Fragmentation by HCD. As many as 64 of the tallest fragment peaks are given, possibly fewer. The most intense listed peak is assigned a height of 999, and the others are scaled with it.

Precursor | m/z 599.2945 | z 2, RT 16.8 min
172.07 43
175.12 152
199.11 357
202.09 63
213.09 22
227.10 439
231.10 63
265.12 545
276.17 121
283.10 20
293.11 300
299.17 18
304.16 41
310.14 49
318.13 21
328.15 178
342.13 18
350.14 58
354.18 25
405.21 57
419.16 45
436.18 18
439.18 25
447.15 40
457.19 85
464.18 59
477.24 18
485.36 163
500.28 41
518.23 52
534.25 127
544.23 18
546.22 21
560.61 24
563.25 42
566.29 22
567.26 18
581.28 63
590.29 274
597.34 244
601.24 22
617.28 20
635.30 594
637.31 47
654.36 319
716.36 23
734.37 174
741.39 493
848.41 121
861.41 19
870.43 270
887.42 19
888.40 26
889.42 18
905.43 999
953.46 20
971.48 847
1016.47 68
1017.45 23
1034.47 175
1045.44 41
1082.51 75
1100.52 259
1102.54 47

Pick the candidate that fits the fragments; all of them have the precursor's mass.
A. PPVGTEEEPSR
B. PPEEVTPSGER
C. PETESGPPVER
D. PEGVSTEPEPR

C, sequence PETESGPPVER. Looking at matched b and y ions, we get 3 for A, 3 for B, 14 for C and 4 for D.

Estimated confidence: strong
Labelled peaks: 175.12 y1; 304.16 y2; 500.28 y4; 597.34 y5; 299.17 y5++; 654.36 y6; 741.39 y7; 870.43 y8; 971.48 y9; 1100.52 y10; 227.10 b2; 328.15 b3; 457.19 b4; 544.23 b5; 953.46 y9-H2O; 477.24 y9-H2O++; 1082.51 y10-H2O; 310.14 b3-H2O; 439.18 b4-H2O; 199.11 a2; 590.29 precursor-H2O++; 213.09 internal-ET-H2O; 231.10 internal-ET; 318.13 internal-TES
Further peaks fit a co-eluting peptide: YEGNVTEETR, 2+, precursor 599.27. Ions: 276.17 y2; 293.11 b2; 350.14 b3; 405.21 y3; 464.18 b4; 534.25 y4; 563.25 b5; 635.30 y5; 734.37 y6; 848.41 y7; 905.43 y8; 1034.47 y9